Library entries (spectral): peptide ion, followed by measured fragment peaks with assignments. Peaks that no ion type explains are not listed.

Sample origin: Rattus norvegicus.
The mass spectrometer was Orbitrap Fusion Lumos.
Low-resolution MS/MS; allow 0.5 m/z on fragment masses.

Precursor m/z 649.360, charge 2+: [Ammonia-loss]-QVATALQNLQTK
• 365.15 1000 b4-H2O
• 436.18 450 b5-H2O
• 183.07 352 a2
• 731.37 325 y6
• 603.29 318 y5
• 844.40 286 y7
• 383.12 285 b4
• 915.45 276 y8
• 916.34 207 y8 13C
• 248.12 203 y2
• 714.35 196 y6-NH3
• 376.12 177 y3
• 489.22 172 y4
• 358.14 164 y3-H2O
• 454.21 159 b5
• 282.16 147 b3
• 732.31 134 y6 13C
• 129.10 122 y1-H2O
• 845.35 118 y7 13C
• 147.11 109 y1
• 211.13 102 b2
• 586.28 91 y5-NH3
• 384.04 84 b4 13C
• 604.23 82 y5 13C
Certainty: 0.99

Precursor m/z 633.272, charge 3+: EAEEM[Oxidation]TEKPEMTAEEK
• 129.11 1000 y1-H2O
• 934.37 996 y8
• 935.33 537 y8 13C
• 183.09 530 b2-H2O
• 258.13 349 y2-H2O
• 577.27 336 y5
• 173.06 335 a2
• 276.33 331 y2
• 532.20 293 y9++
• 467.78 264 y8++
• 147.07 249 y1
• 708.25 226 y6
• 388.11 210 y3-NH3
• 476.25 194 y4
• 405.15 193 y3
• 201.11 186 b2
• 646.96 155 y11++
• 312.09 147 b3-H2O
• 387.18 145 y3-H2O
• 459.08 144 b4
• 1191.43 133 y10
Certainty: 0.99

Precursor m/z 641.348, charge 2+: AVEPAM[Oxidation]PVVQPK
• 667.30 1000 y6
• 143.08 989 a2
• 129.09 616 y1-H2O
• 244.18 572 y2
• 171.08 549 b2
• 668.31 466 y6 13C
• 492.18 406 y9++
• 471.22 250 y4
• 226.13 236 y2-H2O
• 147.11 231 y1
• 355.22 213 y3-NH3
• 570.33 198 y5
• 372.18 185 y3
• 814.52 182 y7
• 650.38 181 y6-NH3
• 354.23 172 y3-H2O
• 982.58 167 y9
• 300.14 141 b3
Certainty: 0.99

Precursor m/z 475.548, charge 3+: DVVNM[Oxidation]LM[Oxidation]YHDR
• 187.12 1000 a2
• 175.09 331 y1
• 590.20 172 y4
• 427.14 159 y3
• 215.11 156 b2
• 737.14 140 y5
• 214.14 138 y3++
• 290.16 120 y2
• 272.12 100 y2-H2O
• 547.33 95 y8-H2O++
• 136.10 82 Y immonium
• 288.19 78 b5++
• 850.35 67 y6
Certainty: 0.99